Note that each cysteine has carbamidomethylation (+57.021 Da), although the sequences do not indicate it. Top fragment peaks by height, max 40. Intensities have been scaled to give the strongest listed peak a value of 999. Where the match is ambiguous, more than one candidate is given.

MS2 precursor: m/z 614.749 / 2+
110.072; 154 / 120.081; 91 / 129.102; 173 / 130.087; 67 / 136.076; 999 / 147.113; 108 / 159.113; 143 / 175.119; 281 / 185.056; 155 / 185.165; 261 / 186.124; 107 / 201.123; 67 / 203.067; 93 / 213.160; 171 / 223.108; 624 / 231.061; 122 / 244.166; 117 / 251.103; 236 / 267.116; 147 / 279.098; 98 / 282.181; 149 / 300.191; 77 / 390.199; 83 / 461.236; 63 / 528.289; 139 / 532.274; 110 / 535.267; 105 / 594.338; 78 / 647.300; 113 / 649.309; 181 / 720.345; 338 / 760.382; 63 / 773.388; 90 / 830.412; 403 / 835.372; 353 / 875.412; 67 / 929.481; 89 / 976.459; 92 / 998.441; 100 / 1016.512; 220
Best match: DDYDANCSLR (99%)
Chemical formula: C48H73N15O21S
Cleavages seen: 6 of 9
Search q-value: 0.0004
Neutral mass: 1227.483 Da
Order not fixed by the main ion series: C7-L9
Interpreted peaks: y1+ = 175.119 | y4+ = 535.267 | y5+ = 649.309 | y6+ = 720.345 | y7+ = 835.372 | y8+ = 998.441 | b2+ = 231.061 | a2+ = 203.067 | imm Y = 136.076

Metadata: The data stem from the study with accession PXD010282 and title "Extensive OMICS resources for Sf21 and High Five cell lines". Organisms in this study: Spodoptera frugiperda and Trichoplusia ni. Conditions of this sample: strain: Sf21; material: cells; extract: tryptic peptides, high pH reversed-phase prefractionated; method: MaxQuant Andromeda peak list, HCD FTMS. Enzyme used for proteolysis: trypsin. Multiply charged fragments may be listed at their singly charged m/z, since the data were charge-deconvoluted.